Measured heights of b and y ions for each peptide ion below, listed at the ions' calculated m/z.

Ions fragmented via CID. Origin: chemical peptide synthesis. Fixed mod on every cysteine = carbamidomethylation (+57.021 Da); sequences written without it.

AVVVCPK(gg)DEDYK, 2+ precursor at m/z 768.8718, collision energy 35
270.181 <17> b3
310.176 <14> y2
369.250 <13> b4
425.203 <3> y3
456.209 <1> y6 2+
504.735 <9> y7 2+
529.280 <14> b5
554.246 <6> y4
584.751 <40> y8 2+
626.333 <1> b6
634.285 <48> y9 2+
669.273 <10> y5
683.819 <56> y10 2+
733.353 <2> y11 2+
868.471 <4> b7
911.411 <4> y6
983.498 <5> b8
1008.463 <100> y7
1112.541 <3> b9
1168.494 <75> y8
1227.567 <15> b10
1267.562 <21> y9
1366.631 <4> y10
1390.631 <3> b11

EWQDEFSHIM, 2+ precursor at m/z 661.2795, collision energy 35
263.142 <16> y2
316.129 <5> b2
382.176 <6> y6 2+
400.201 <25> y3
487.233 <62> y4
503.719 <24> y8 2+
530.212 <14> b8 2+
586.754 <19> b9 2+
596.758 <21> y9 2+
634.302 <100> y5
688.257 <8> b5
763.344 <19> y6
835.326 <5> b6
878.371 <56> y7
1006.430 <21> y8
1059.417 <8> b8
1172.501 <8> b9

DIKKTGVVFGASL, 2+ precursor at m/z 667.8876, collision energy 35
219.134 <7> y2
229.118 <4> b2
290.171 <2> y3
347.193 <6> y4
357.213 <3> b3
485.308 <13> b4
494.261 <28> y5
494.795 <10> b9 2+
523.306 <4> b10 2+
553.832 <75> y11 2+
558.824 <27> b11 2+
586.356 <9> b5
593.329 <46> y6
602.340 <54> b12 2+
610.374 <100> y12 2+
643.377 <4> b6
692.398 <2> y7
742.446 <27> b7
749.419 <4> y8
841.514 <50> b8
850.467 <10> y9
978.562 <30> y10
988.583 <27> b9
1045.604 <4> b10
1106.657 <11> y11
1116.641 <12> b11
1203.673 <1> b12

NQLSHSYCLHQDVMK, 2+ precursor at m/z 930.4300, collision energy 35
278.153 <2> y2
356.193 <10> b3
377.222 <16> y3
443.225 <6> b4
492.249 <18> y4
552.251 <5> b9 2+
580.284 <13> b5
620.307 <23> y5
620.780 <3> b10 2+
640.792 <2> y10 2+
667.316 <20> b6
684.809 <9> b11 2+
709.321 <12> y11 2+
742.323 <57> b12 2+
752.837 <27> y12 2+
757.366 <42> y6
791.857 <100> b13 2+
809.379 <46> y13 2+
830.379 <13> b7
857.377 <85> b14 2+
870.450 <19> y7
873.409 <7> y14 2+
990.410 <12> b8
1030.481 <34> y8
1103.494 <33> b9
1193.544 <46> y9
1240.553 <46> b10
1280.576 <80> y10
1368.611 <24> b11
1417.635 <47> y11
1483.638 <34> b12
1504.667 <44> y12
1582.707 <12> b13
1617.751 <12> y13
1713.747 <3> b14

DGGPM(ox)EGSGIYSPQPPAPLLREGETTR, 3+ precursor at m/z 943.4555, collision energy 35
327.130 <2> b4
377.214 <3> y3
424.715 <2> y7 2+
474.165 <3> b5
481.257 <2> y8 2+
537.799 <2> y9 2+
563.278 <2> y5
586.325 <13> y10 2+
603.208 <6> b6
621.844 <2> y11 2+
660.229 <2> b7
670.370 <3> y12 2+
692.321 <2> y6
718.896 <100> y13 2+
747.261 <5> b8
782.926 <2> y14 2+
804.283 <3> b9
831.452 <59> y15 2+
848.422 <2> y7
874.968 <71> y16 2+
917.367 <16> b10
956.500 <86> y17 2+
961.506 <2> y8
1013.042 <17> y18 2+
1041.553 <54> y19 2+
1074.590 <3> y9
1080.430 <11> b11
1085.069 <27> y20 2+
1113.579 <74> y21 2+
1133.544 <4> b22 2+
1162.055 <3> b23 2+
1167.462 <8> b12
1171.643 <2> y10
1178.101 <23> y22 2+
1226.576 <3> b24 2+
1242.680 <2> y11
1251.618 <7> y23 2+
1264.515 <3> b13
1277.100 <2> b25 2+
1300.145 <5> y24 2+
1327.624 <3> b26 2+
1328.655 <3> y25 2+
1357.166 <2> y26 2+
1392.574 <13> b14
1657.716 <2> b17